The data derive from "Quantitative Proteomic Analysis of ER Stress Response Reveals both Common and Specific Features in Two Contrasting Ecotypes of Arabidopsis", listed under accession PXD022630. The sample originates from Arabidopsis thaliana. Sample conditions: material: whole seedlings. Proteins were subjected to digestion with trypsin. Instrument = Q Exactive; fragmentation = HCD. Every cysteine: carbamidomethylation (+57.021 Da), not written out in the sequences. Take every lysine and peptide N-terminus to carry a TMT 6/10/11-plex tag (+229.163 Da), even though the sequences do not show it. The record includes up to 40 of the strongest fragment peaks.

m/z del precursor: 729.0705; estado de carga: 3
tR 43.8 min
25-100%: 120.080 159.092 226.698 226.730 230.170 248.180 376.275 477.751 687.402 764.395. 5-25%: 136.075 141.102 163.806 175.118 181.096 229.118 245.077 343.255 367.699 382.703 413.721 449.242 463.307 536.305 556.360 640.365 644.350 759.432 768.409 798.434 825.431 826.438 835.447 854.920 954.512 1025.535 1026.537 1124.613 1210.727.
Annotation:
- y1, 376.28
- y2, 536.31
- y4, 764.40
- y4++, 382.70
- y5, 835.45
- b4, 640.37
- b5, 826.44
- b7, 954.51
- b8, 1025.54
- b9, 1124.61
- a5, 798.43
- immonium W, 159.09
- intact tag, 230.17
- b8 M+1, 1026.54
Shortlist: {"QPNAWAGAVLLAPMCK": "secure"}
Mods: only the fixed ones
Theoretical neutral mass: 2184.1953 Da
Error: -2.6 ppm
Share of listed intensity explained: 42%
Bonds covered: 9 of 15
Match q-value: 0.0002
Stretches of unproven order: Q1-A4, A6-G7, P13-M14